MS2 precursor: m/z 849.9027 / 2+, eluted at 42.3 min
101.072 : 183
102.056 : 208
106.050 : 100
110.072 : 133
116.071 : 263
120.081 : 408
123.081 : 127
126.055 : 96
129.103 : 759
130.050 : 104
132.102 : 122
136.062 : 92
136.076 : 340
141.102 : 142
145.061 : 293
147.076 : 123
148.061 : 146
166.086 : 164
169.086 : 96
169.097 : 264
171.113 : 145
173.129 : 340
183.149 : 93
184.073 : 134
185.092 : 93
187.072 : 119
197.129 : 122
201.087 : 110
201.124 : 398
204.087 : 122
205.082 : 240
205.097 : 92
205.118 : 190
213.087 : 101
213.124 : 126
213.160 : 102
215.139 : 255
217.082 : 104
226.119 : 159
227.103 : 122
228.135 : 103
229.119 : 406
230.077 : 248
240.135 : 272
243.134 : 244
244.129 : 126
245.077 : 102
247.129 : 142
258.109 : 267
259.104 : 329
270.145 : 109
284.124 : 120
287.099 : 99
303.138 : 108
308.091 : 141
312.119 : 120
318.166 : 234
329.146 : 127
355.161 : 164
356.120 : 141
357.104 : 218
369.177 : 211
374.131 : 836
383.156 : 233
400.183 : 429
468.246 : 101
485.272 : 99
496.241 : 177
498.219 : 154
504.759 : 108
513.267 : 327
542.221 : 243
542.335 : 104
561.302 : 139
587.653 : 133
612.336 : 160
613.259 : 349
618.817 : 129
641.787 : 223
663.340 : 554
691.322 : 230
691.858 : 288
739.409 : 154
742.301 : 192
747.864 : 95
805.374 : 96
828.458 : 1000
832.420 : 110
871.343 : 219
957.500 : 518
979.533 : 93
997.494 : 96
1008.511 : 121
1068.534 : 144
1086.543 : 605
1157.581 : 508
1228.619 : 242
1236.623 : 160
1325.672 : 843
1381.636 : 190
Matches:
1. SGNDPAAEEPSRAVLDA (99%)
Modified residues: none; Chemical formula: C69H111N21O29; Mass error: +3.1 ppm; Intensity explained: 45%; Cleavages seen: 12 of 16; Protein's organism: Mus musculus; Observed mass: 1697.791 Da
Assigned peaks:
* 205.082 = y2
* 318.166 = y3
* 828.458 = y8
* 957.500 = y9
* 1086.543 = y10
* 1157.581 = y11
* 1228.619 = y12
* 1325.672 = y13
* 663.340 = y13^2
* 145.061 = b2
* 259.104 = b3
* 374.131 = b4
* 542.221 = b6
* 613.259 = b7
* 742.301 = b8
* 871.343 = b9
* 641.787 = b13^2
* 1381.636 = b14
* 691.322 = b14^2
* 747.864 = b15^2
* 805.374 = b16^2
* 187.072 = y2-H2O
* 1068.534 = y10-H2O
* 356.120 = b4-H2O
* 357.104 = b4-NH3
* 240.135 = internal PAA
* 284.124 = internal DPA
* 287.099 = internal GND
* 355.161 = internal DPAA
* 369.177 = internal PAAE
* 498.219 = internal PAAEE
* 102.056 = immonium E

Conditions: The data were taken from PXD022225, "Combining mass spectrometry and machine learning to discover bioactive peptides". The sample was sourced from Mus musculus. Experimental condition: material: brain; strain: C57BL/KS; genotype: Lepr db/+; health: lean control; time: age 15 weeks. No digest: the peptides were measured without adding a protease. Fragmented by HCD.